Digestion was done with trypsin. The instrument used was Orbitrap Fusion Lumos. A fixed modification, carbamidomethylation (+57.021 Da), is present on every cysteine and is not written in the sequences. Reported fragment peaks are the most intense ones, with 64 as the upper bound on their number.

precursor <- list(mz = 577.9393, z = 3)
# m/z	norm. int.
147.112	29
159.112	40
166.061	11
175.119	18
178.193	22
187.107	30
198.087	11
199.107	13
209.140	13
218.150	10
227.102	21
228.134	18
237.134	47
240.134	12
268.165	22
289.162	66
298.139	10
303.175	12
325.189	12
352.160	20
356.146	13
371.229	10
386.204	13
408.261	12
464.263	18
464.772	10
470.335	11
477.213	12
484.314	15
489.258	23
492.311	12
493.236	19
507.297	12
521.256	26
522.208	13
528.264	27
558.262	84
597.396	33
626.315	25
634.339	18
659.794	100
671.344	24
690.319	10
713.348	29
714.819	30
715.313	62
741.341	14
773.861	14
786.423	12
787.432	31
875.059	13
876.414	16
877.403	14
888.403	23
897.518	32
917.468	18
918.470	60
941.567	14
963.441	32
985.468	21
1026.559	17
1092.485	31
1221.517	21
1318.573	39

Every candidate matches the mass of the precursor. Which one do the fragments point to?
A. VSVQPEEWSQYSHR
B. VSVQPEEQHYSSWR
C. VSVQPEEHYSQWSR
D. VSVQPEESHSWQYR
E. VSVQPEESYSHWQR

It's E: VSVQPEESYSHWQR.

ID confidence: confident
Peak assignments: 159.112 is a2; 175.119 is y1; 187.107 is b2; 268.165 is b3-H2O; 303.175 is y2; 325.189 is int(VQP); 356.146 is int(PEE); 489.258 is y3; 626.315 is y4; 659.794 is y10^2; 713.348 is y5; 714.819 is y11-H2O^2; 715.313 is b12^2; 876.414 is y6; 963.441 is y7; 1092.485 is y8; 1221.517 is y9; 1318.573 is y10